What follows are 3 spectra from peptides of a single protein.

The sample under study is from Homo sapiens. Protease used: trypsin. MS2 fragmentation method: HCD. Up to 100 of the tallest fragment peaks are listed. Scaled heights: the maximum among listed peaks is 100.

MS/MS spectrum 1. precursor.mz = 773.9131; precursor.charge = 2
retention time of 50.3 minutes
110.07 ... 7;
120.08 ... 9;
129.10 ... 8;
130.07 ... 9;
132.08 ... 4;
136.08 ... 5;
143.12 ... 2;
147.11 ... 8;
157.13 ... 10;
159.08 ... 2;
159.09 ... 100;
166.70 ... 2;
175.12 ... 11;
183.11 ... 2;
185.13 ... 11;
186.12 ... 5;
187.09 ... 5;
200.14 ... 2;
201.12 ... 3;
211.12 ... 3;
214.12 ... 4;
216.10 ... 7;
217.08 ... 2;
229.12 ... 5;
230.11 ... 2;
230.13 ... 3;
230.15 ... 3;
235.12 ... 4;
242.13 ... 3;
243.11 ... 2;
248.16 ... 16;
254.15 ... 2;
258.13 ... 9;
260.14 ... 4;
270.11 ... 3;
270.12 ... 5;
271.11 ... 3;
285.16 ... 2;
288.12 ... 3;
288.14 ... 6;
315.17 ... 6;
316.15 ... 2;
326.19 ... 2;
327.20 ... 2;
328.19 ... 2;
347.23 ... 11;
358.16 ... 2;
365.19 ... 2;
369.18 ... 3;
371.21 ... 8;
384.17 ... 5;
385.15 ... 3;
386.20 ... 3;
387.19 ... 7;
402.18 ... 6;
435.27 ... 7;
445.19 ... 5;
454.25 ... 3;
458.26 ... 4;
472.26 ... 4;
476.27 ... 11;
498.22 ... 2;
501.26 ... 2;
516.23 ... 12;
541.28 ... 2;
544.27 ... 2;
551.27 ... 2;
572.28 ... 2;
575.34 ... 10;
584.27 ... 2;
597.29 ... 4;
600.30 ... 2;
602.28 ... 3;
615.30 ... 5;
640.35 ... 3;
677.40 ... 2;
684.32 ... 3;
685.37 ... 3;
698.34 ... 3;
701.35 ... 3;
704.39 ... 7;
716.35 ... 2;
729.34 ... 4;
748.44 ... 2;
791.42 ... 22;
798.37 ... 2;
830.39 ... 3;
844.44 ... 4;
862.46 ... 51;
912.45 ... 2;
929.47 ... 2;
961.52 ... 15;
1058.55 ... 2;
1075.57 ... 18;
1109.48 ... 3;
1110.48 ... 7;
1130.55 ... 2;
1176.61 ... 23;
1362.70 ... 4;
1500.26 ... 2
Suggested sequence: LAWTNVASEVQ(deam)VTK (99%)
Ion assignments:
  147.11 y1
  248.16 y2
  347.23 y3
  476.27 y4
  575.34 y5
  704.39 y6
  791.42 y7
  862.46 y8
  961.52 y9
  1075.57 y10
  1176.61 y11
  1362.70 y12
  185.13 b2
  371.21 b3
  472.26 b4
  685.37 b6
  129.10 y1-18
  230.15 y2-18
  458.26 y4-18
  844.44 y8-18
  454.25 b4-18
  157.13 a2
  159.08 int. AS
  183.11 int. VT-18
  186.12 int. NV-28
  201.12 int. VT
  214.12 int. NV
  216.10 int. TN
  217.08 int. SE
  229.12 int. EV
  230.13 int. AW-28
  258.13 int. AW
  260.14 int. WT-28
  270.11 int. ASE-18
  270.12 int. WT-18
  285.16 int. NVA
  288.12 int. ASE
  288.14 int. WT
  315.17 int. TNV
  316.15 int. SEV
  328.19 int. VQ(deam)V
  358.16 int. EVQ(deam)
  384.17 int. WTN-18
  386.20 int. TNVA
  387.19 int. VASE
  402.18 int. WTN
  445.19 int. SEVQ(deam)
  159.09 immonium W

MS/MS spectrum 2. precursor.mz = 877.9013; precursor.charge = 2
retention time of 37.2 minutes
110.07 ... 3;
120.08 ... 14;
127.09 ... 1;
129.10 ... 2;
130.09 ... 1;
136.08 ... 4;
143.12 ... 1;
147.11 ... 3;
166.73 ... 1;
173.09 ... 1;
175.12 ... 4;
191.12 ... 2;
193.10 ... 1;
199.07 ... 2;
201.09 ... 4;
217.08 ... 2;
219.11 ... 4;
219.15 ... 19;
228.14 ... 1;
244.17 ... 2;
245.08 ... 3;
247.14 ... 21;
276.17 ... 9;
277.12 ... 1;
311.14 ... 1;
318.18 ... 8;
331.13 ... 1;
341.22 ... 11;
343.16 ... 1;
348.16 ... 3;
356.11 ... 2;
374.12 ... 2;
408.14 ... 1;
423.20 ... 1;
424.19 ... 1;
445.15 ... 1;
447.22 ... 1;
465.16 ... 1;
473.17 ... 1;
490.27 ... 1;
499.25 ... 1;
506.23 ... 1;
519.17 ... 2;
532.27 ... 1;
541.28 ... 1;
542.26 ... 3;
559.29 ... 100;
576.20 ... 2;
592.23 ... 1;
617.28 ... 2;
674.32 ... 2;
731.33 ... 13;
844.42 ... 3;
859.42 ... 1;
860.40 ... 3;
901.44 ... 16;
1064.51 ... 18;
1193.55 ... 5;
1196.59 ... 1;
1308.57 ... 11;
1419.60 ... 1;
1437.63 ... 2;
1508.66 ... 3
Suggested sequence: VFAEN(deam)EYGIGDPGETR (99%)
Ion assignments:
  175.12 y1
  276.17 y2
  559.29 y5
  674.32 y6
  731.33 y7
  844.42 y8
  901.44 y9
  1064.51 y10
  1193.55 y11
  1308.57 y12
  1437.63 y13
  1508.66 y14
  247.14 b2
  318.18 b3
  447.22 b4
  541.28 y5-18
  542.26 y5-17
  1419.60 y13-18
  219.15 a2
  173.09 int. AE-28
  191.12 int. FA-28
  201.09 int. AE
  217.08 int. EN(deam)-28
  219.11 int. FA
  228.14 int. GIG
  245.08 int. EN(deam)
  343.16 int. GIGD
  348.16 int. FAE
  356.11 int. EN(deam)E-18
  374.12 int. EN(deam)E
  408.14 int. N(deam)EY
  465.16 int. N(deam)EYG
  120.08 immonium F
  136.08 immonium Y

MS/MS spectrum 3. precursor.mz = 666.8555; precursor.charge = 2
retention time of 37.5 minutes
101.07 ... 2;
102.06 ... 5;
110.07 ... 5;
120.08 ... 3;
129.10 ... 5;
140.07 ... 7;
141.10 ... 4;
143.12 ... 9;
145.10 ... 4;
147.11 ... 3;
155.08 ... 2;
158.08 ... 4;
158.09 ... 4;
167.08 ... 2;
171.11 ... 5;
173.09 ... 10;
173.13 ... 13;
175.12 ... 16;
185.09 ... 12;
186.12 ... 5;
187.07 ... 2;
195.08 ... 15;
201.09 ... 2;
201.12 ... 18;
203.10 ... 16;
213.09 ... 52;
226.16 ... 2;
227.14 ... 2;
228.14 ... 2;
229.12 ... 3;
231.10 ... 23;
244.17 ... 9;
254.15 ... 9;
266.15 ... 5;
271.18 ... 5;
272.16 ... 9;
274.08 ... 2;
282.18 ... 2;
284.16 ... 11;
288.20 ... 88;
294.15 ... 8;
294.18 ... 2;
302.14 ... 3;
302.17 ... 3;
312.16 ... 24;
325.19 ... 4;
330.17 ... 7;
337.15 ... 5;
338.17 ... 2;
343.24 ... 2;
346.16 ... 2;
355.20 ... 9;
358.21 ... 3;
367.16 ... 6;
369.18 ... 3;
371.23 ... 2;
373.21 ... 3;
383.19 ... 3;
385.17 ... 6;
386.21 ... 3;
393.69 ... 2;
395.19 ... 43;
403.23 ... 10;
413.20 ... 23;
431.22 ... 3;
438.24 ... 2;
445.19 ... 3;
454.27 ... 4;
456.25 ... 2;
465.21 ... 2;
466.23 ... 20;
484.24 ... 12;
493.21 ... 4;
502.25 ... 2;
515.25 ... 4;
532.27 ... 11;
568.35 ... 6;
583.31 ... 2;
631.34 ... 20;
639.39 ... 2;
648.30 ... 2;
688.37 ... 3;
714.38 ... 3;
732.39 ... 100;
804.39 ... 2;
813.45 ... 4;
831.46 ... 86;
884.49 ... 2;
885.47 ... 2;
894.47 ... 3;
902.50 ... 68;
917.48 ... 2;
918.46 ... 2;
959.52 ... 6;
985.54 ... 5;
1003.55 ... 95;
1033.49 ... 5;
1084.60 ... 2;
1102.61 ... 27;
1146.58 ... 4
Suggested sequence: ETVTAVTVQ(deam)DLR (99%)
Ion assignments:
  175.12 y1
  288.20 y2
  403.23 y3
  532.27 y4
  631.34 y5
  732.39 y6
  831.46 y7
  902.50 y8
  1003.55 y9
  1102.61 y10
  231.10 b2
  330.17 b3
  431.22 b4
  502.25 b5
  158.09 y1-17
  271.18 y2-17
  386.21 y3-17
  515.25 y4-17
  714.38 y6-18
  813.45 y7-18
  884.49 y8-18
  885.47 y8-17
  985.54 y9-18
  1084.60 y10-18
  213.09 b2-18
  312.16 b3-18
  413.20 b4-18
  484.24 b5-18
  583.31 b6-18
  102.06 a1
  203.10 a2
  302.17 a3
  143.12 int. AV-28
  145.10 int. TA-28
  155.08 int. TA-18
  171.11 int. AV
  173.09 int. TA
  173.13 int. TV-28
  201.12 int. TV
  229.12 int. VQ(deam)
  254.15 int. VTA-18
  272.16 int. VTA
  371.23 int. VTAV
  373.21 int. TVTA
  445.19 int. TVQ(deam)D

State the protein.
Titin (TTN, Q8WZ42).